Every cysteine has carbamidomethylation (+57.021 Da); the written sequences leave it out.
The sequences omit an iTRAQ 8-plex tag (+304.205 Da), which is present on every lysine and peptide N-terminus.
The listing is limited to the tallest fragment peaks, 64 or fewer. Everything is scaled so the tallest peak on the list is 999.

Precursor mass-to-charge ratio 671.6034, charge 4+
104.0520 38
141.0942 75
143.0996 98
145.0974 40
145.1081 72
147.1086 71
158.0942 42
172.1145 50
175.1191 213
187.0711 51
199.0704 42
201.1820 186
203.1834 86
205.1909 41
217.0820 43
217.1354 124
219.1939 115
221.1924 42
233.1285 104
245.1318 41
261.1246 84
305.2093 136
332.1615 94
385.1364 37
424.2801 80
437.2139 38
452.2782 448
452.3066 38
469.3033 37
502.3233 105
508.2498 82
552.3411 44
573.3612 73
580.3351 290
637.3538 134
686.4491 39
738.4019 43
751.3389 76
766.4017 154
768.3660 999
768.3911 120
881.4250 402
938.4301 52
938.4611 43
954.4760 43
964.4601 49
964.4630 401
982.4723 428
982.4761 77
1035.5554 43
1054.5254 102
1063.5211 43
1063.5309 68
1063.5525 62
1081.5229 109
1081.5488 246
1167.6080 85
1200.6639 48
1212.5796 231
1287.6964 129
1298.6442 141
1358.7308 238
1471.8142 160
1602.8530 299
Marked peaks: y6 768.3660, b1 452.2782, b5 881.4250, b6-H2O 964.4630, y11 1602.8530, b2 580.3351, b7 1081.5488, y9 1358.7308, b8 1212.5796, y1 175.1191, y10 1471.8142, b4 766.4017, whole tag 305.2093, b3 637.3538, y8 1287.6964, int(MI-CO) 217.1354, int(PY-CO) 233.1285, int(TVM) 332.1615, int(PY) 261.1246, y4 508.2498, a1 424.2801, b6 982.4761, y6-NH3 751.3389, b7-H2O 1063.5309, int(GE) 187.0711, y7 1200.6639, a2 552.3411, a6 954.4760, int(DT) 217.0820, a4 738.4019, int(DT-H2O) 199.0704, y1-NH3 158.0942, int(MI) 245.1318, y3 437.2139, immonium M 104.0520
Top candidate: FQGEDTVMIASKPYAFDR, 99%
Formula: C107[13C]14H187N29[15N]2O35S
Theoretical neutral mass: 2682.3937 Da
Matched intensity: 70%
Protein: Kinesin-1 heavy chain (Kif5b, Q61768)
Precursor neutral mass: 2682.384 Da
Order taken from the database: P13-Y14, F16-D17

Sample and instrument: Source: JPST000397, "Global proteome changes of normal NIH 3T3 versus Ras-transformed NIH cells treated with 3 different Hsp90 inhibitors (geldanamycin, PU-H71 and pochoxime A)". The origin of the sample is Mus musculus. Experimental condition: material: cultured fibroblast cells; time: 24 h treatment; medium: DMEM with 10% fetal bovine serum; mixed in run: normal NIH-3T3 and Ras-transformed NIH-3T3 cells treated with vehicle (DMSO), geldanamycin, PU-H71 or pochoxime A. Protease for the digest: trypsin. Acquired on TripleTOF 5600.